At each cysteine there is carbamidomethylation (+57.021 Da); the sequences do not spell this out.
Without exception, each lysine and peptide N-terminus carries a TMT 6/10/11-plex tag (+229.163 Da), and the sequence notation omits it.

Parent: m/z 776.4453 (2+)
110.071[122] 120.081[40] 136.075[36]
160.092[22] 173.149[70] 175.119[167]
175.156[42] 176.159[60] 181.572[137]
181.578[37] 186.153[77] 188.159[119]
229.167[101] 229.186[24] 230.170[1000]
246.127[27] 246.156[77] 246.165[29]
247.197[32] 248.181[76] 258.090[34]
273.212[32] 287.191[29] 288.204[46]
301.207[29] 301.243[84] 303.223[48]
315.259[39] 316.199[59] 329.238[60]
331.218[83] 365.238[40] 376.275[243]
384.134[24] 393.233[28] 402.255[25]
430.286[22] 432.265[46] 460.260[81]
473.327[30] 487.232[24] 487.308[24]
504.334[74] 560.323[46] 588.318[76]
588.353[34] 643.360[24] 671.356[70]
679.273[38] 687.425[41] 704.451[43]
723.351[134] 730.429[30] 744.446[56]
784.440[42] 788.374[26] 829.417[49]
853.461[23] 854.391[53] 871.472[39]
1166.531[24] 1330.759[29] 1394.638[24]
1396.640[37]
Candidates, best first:
* TEQM(+15.99)ISIQK, 0.99
Formula: C61[13C]8H120N14[15N]2O21S
Precursor mass error: +1.1 ppm
Explained intensity: 45%
Bond coverage: 6 of 8
Residues the ladder does not order: M4-I5, S6-I7
Ion assignments: {"230.170": "tag ion", "303.223": "a1", "331.218": "b1", "376.275": "y1", "432.265": "a2", "460.260": "b2", "487.308": "y2-NH3", "504.334": "y2", "560.323": "a3", "588.318": "b3", "671.356": "b4-CH4SO", "687.425": "y4-NH3", "704.451": "y4", "744.446": "parent-CH4SO++", "784.440": "b5-CH4SO", "871.472": "b6-CH4SO"}

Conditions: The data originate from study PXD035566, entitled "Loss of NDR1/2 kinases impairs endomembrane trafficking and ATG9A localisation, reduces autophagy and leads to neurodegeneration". The sample originates from Mus musculus. Recorded for this sample: strain: C57BL/6J background; material: hippocampus; time: postnatal day 20; extract: total proteome (phospho-enrichment flow-through), high-pH reversed-phase fraction; tmt mix: 5 control and 5 Ndr1/2 double knockout hippocampi; fraction: high-pH fraction 4. Protein digestion was performed with trypsin. Setup: Orbitrap Eclipse, HCD.